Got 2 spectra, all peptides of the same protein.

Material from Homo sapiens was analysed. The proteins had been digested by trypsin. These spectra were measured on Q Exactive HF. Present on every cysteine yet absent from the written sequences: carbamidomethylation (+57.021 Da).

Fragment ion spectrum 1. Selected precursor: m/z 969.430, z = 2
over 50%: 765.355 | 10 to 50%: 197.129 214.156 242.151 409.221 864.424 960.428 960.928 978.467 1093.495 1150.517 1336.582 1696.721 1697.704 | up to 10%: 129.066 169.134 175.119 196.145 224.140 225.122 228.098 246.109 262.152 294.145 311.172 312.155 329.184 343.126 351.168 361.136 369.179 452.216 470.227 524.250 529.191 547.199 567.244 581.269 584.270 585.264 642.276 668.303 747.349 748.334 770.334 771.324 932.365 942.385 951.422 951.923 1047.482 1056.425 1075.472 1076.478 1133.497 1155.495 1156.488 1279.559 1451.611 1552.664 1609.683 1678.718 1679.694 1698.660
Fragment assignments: 175.119 -> y1 +R, 262.152 -> y2 +S, 409.221 -> y3 +F, 524.250 -> y4 +D, 581.269 -> y5 +G, 668.303 -> y6 +S, 765.355 -> y7 +P, 864.424 -> y8 +V, 978.467 -> y9 +N, 1093.495 -> y10 +N[Deamidated], 1150.517 -> y11 +G, 1279.559 -> y12 +E, 1336.582 -> y13 +G, 1451.611 -> y14 +D, 1552.664 -> y15 +T, 1609.683 -> y16 +G, 1696.721 -> y17 +S, 242.151 -> b2 +QI, 329.184 -> b3 +S, 747.349 -> y7-H2O, 748.334 -> y7-NH3, 1076.478 -> y10-NH3, 1133.497 -> y11-NH3, 567.244 -> y11-NH3^2, 1679.694 -> y17-NH3, 224.140 -> b2-H2O, 225.122 -> b2-NH3, 311.172 -> b3-H2O, 312.155 -> b3-NH3, 369.179 -> b4-NH3, 470.227 -> b5-NH3, 584.270 -> b6-H2O, 642.276 -> b7-NH3, 770.334 -> b8-H2O, 771.324 -> b8-NH3, 942.385 -> b10-H2O, 1056.425 -> b11-H2O, 1155.495 -> b12-H2O, 1156.488 -> b12-NH3, 214.156 -> a2, 960.428 -> parent-H2O^2, 169.134 -> internal VP-CO, 197.129 -> internal VP, 228.098 -> internal SGT-H2O, 246.109 -> internal SGT, 361.136 -> internal SGTD, 960.928 -> parent-H2O^2+i
Suggested sequence: QISGTDGEGN[Deamidated]NVPSGDFSR
ID confidence: 0.95
Runners-up: -

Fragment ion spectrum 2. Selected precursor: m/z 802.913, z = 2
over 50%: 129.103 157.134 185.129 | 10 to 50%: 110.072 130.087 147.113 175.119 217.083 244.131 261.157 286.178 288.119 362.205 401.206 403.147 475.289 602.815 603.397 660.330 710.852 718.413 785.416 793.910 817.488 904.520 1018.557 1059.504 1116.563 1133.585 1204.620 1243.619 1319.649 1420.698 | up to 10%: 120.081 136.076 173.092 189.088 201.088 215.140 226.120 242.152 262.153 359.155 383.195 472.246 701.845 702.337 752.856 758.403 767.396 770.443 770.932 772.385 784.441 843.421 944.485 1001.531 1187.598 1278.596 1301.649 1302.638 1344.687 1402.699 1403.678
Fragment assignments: 147.113 -> y1 +K, 261.157 -> y2 +N, 362.205 -> y3 +T, 475.289 -> y4 +L, 718.413 -> y6 +N[Deamidated]K, 817.488 -> y7 +V, 904.520 -> y8 +S, 1018.557 -> y9 +N, 1133.585 -> y10 +D, 1204.620 -> y11 +A, 602.815 -> y11^2, 1319.649 -> y12 +D, 660.330 -> y12^2, 1420.698 -> y13 +T, 710.852 -> y13^2, 767.396 -> y14^2 +L, 185.129 -> b2 +AL, 286.178 -> b3 +T, 401.206 -> b4 +D, 472.246 -> b5 +A, 1243.619 -> b12, 129.103 -> y1-H2O, 130.087 -> y1-NH3, 244.131 -> y2-NH3, 1001.531 -> y9-NH3, 1116.563 -> y10-NH3, 1187.598 -> y11-NH3, 1301.649 -> y12-H2O, 1402.699 -> y13-H2O, 1403.678 -> y13-NH3, 701.845 -> y13-H2O^2, 702.337 -> y13-NH3^2, 383.195 -> b4-H2O, 157.134 -> a2, 793.910 -> parent-H2O^2, 189.088 -> internal TD-CO, 215.140 -> internal LT, 217.083 -> internal TD, 288.119 -> internal TDA, 403.147 -> internal TDAD
Suggested sequence: ALTDADNSVN[Deamidated]KLTNK
ID confidence: 0.99
Runners-up: -

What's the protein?
Laminin subunit alpha-3 (LAMA3, Q16787).